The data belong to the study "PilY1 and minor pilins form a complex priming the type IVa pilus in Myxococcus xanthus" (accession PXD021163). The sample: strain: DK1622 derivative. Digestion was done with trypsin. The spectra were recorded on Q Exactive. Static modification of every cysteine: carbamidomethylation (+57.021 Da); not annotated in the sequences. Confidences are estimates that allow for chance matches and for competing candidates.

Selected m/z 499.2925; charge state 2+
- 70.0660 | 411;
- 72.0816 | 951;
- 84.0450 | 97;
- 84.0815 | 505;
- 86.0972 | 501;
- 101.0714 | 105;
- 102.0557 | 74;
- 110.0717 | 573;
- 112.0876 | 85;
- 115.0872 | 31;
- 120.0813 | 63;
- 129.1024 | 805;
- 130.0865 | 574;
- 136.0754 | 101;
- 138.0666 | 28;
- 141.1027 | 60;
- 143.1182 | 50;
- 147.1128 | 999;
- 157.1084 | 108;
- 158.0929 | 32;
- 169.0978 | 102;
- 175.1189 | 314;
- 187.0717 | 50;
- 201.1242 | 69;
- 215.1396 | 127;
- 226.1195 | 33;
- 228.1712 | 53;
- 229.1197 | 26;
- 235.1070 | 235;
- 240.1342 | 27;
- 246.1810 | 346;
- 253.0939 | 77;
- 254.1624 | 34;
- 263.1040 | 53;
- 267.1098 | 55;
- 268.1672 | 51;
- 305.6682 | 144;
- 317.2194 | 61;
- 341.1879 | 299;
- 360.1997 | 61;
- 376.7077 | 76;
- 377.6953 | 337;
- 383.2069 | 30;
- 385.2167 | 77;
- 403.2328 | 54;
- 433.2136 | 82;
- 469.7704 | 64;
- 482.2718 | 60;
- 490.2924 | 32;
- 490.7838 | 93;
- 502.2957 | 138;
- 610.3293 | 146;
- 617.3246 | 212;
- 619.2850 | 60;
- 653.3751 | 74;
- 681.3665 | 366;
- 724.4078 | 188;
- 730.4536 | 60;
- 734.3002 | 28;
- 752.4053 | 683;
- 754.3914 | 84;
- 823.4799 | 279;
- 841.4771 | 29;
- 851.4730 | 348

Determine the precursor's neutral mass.
996.570 Da; that is (m/z − 1.00728) times 2.

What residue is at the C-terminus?
Lysine [K].

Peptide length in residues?
Residues: 9.

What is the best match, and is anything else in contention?
#1 RPEVQAAVK (confidence 0.99)

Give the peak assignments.
70.07 [immonium P], 72.08 [immonium V], 84.05 [immonium E-H2O], 84.08 [immonium K-NH3], 101.07 [immonium Q], 102.06 [immonium E], 112.09 [immonium R-NH3], 129.10 [y1-H2O], 130.09 [y1-NH3], 147.11 [y1], 201.12 [internal EV-CO], 228.17 [y2-H2O], 229.12 [internal EV], 246.18 [y2], 254.16 [b2], 305.67 [b5^2+], 317.22 [y3], 341.19 [b6^2+], 376.71 [b7^2+], 383.21 [b3], 482.27 [b4], 490.29 [p-H2O^2+], 490.78 [p-NH3^2+], 610.33 [b5], 653.38 [a6], 681.37 [b6], 724.41 [a7], 752.41 [b7], 823.48 [a8], 841.48 [y8], 851.47 [b8]

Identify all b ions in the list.
b2, b3, b4, b5, b6, b7 and b8.

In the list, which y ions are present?
y1, y2, y3 and y8.